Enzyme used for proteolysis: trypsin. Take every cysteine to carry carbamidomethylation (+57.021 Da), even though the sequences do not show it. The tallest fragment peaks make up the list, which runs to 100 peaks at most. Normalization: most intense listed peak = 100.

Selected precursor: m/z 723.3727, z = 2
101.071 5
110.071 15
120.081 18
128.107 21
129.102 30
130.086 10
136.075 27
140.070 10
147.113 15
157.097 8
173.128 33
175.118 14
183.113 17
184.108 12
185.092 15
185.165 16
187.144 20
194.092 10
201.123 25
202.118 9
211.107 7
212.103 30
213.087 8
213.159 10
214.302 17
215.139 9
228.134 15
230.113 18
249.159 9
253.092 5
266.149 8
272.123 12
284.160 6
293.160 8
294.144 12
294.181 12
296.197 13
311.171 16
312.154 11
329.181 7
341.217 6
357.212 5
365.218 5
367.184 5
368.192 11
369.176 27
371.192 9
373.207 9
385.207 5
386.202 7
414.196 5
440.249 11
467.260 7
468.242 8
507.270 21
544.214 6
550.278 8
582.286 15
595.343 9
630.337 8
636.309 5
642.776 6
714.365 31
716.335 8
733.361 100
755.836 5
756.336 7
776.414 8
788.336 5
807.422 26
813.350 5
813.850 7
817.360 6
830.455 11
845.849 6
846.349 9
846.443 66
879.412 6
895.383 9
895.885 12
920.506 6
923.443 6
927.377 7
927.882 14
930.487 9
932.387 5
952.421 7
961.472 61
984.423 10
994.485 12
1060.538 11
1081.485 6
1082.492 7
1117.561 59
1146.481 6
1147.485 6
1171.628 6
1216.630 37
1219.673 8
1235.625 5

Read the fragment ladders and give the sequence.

A precursor at m/z 723.3727 with charge 2+ means a neutral mass of 1444.731 Da.

The y series is read from the C-terminus and starts from water plus a proton (19.018):
y1 175.118: +156.100 = R
y ion 507.270: +332.152 = a gap of unknown composition
y ion 636.309: +129.039 = E
y ion 733.361: +97.052 = P
y ion 846.443: +113.082 = L/I
y ion 961.472: +115.029 = D
y ion 1060.538: +99.066 = V
y ion 1117.561: +57.023 = G
y ion 1216.630: +99.069 = V
From the last y ion to the intact peptide (MH+): 229.11 = a gap that may be Q + T (this step gives no order)

b series, N-terminal end first, starting from the mass of a proton (1.007):
b2 230.113: +229.106 = a gap that may be Q + T (this step gives no order)
b3 329.181: +99.068 = V
b4 386.202: +57.021 = G

Putting the steps together: <229.106>VGVDLPE<332.152>R. This is not a full sequence. I and L are not distinguished.

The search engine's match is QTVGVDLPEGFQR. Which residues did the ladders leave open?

- QT: calculated 229.106, observed 229.106
- GFQ: calculated 332.148, observed 332.152
Its calculated mass is 1444.731 Da, and the precursor gives 1444.731.

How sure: firm, 99%
Marked peaks: 175.12 y1 | 507.27 y4 | 636.31 y5 | 733.36 y6 | 367.18 y6++ | 846.44 y7 | 961.47 y8 | 1060.54 y9 | 1117.56 y10 | 1216.63 y11 | 230.11 b2 | 329.18 b3 | 386.20 b4 | 716.34 y6-NH3 | 550.28 y10-H2O++ | 212.10 b2-H2O | 213.09 b2-NH3 | 311.17 b3-H2O | 312.15 b3-NH3 | 368.19 b4-H2O | 369.18 b4-NH3 | 467.26 b5-H2O | 468.24 b5-NH3 | 582.29 b6-H2O | 101.07 a1 | 202.12 a2 | 714.37 p-H2O++ | 129.10 internal-VG-CO | 157.10 internal-VG | 173.13 internal-TV-CO | 183.11 internal-TV-H2O | 201.12 internal-TV | 272.12 internal-GVD | 357.21 internal-TVGV | 371.19 internal-VGVD | 385.21 internal-GVDL | 120.08 immonium F